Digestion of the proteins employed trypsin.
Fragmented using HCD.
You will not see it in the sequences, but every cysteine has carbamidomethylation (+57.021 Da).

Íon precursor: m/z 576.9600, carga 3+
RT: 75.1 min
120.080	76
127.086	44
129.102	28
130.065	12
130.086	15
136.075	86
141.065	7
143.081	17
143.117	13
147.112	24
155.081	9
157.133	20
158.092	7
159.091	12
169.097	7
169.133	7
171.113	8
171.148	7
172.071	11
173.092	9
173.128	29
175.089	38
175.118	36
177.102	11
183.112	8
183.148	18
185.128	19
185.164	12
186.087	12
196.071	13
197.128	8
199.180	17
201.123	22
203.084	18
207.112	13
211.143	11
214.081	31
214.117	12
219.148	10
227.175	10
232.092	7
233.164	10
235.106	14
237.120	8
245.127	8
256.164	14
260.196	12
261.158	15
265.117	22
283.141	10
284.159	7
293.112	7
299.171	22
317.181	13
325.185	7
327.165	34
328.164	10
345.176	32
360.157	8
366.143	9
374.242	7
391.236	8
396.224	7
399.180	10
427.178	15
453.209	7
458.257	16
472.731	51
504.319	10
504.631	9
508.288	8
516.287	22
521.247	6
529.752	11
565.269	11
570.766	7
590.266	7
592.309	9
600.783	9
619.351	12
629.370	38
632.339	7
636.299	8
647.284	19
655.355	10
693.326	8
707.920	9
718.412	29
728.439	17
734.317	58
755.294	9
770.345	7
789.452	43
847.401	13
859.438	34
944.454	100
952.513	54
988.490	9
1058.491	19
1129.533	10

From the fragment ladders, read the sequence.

From precursor m/z 576.9600 and charge 3+, the neutral mass comes to 1727.858 Da.

y ladder from the C-terminus, baseline water + proton = 19.018:
y1 175.118: +156.100 = R
y3 453.209: +278.091 = a gap, perhaps D + Y, or F + M, or M + M(+15.99)
y4 590.266: +137.057 = H
y5 647.284: +57.018 = G
y6 734.317: +87.033 = S
y7 847.401: +113.084 = L/I
y8 944.454: +97.053 = P
y9 1058.491: +114.037 = N
y10 1129.533: +71.042 = A
Difference between MH+ and the last y ion: 599.33 = an open gap

b series read N-terminus first; origin at a proton (1.007):
b2 232.092: +231.085 = a gap, perhaps A + C(+57.02)
b3 345.176: +113.084 = L/I
b4 458.257: +113.081 = L/I

b 458.257 plus y 1129.533 differs from the neutral mass plus two protons by 142.08 = a gap consistent with A + A

Sequence with mass gaps: [231.085 Da]LL[142.08 Da]ANPLSGH[278.091 Da]R. Read L as L or I.

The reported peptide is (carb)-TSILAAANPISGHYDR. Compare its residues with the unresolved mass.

(carb)-TS weighs 231.086, for the gap of 231.085.
AA weighs 142.074, for the gap of 142.08.
YD weighs 278.090, for the gap of 278.091.
Peptide mass: 1727.859 Da (calculated).

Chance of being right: 99%
Fragment annotation: Y immonium 136.075, y1-NH3+ 158.092, y1+ 175.118, b2-H2O+ 214.081, internal AAA 214.117, b2+ 232.092, internal LAA 256.164, internal ANP 283.141, a3+ 317.181, internal NPI 325.185, b3-H2O+ 327.165, b3+ 345.176, internal ANPI 396.224, y3+ 453.209, b4+ 458.257, y8++ 472.731, y9++ 529.752, y10++ 565.269, y4+ 590.266, y11++ 600.783, y5+ 647.284, y6+ 734.317, y7+ 847.401, y8+ 944.454, y9+ 1058.491, y10+ 1129.533